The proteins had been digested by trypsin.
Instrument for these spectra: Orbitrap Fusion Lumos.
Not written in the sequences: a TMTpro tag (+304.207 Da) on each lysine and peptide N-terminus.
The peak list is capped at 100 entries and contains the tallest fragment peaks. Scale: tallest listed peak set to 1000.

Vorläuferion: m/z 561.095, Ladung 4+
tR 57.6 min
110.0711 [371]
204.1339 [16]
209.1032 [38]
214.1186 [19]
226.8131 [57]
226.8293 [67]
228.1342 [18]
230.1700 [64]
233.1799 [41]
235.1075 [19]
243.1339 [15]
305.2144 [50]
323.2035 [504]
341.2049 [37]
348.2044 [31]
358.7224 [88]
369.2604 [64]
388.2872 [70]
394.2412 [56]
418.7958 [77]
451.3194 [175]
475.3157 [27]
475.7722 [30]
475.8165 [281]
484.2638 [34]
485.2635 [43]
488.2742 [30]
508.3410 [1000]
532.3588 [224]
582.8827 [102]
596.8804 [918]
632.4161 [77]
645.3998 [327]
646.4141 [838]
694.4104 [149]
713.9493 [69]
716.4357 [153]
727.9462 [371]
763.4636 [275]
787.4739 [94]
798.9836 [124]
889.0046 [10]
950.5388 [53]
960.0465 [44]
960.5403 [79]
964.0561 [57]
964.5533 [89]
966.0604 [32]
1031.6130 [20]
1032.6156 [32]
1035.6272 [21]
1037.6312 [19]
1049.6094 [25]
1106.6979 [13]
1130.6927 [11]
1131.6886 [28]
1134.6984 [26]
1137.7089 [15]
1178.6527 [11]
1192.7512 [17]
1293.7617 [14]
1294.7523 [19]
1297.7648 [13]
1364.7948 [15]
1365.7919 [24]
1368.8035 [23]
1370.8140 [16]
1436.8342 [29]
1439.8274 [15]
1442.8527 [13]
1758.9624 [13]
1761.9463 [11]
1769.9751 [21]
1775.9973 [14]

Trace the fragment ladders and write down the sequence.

Precursor m/z 561.095, charge 4+, neutral mass 2240.351 Da.

y ions, from the C-terminus, starting at water plus a proton (19.018):
y1 451.3194: +432.3016 = K(+304.21)
y2 508.3410: +57.0216 = G
y3 645.3998: +137.0588 = H
y4 716.4357: +71.0359 = A
y5 787.4739: +71.0382 = A
y6 950.5388: +163.0649 = Y
y7 1049.6094: +99.0706 = V
y8 1178.6527: +129.0433 = E
Step from the final y ion to the whole peptide (MH+): 1062.71 = an unresolved gap

These singly charged ions give only part of the sequence: [gap 1062.71]EVYAAHGK.

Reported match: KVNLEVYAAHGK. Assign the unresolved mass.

1062.71 Da is (+304.21)-K(+304.21)VNL, whose residues add up to 1062.705.
Total: 2240.346 Da calculated, 2240.351 Da from the precursor.

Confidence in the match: very high
Labelled peaks: y1 (451.32) | y2 (508.34) | y3 (645.40) | y3 2+ (323.20) | y4 (716.44) | y4 2+ (358.72) | y5 (787.47) | y5 2+ (394.24) | y6 (950.54) | y6 2+ (475.77) | y7 (1049.61) | y8 (1178.65) | b1 2+ (369.26) | b2 2+ (418.80) | b3 2+ (475.82) | b4 2+ (532.36) | b5 (1192.75) | b5 2+ (596.88) | b6 2+ (646.41) | b7 2+ (727.95) | b8 2+ (763.46) | b9 2+ (798.98) | internal-AH (209.10) | internal-VN (214.12) | internal-NL (228.13) | internal-YA (235.11) | internal-LE (243.13) | imm. H (110.07) | intact tag (305.21)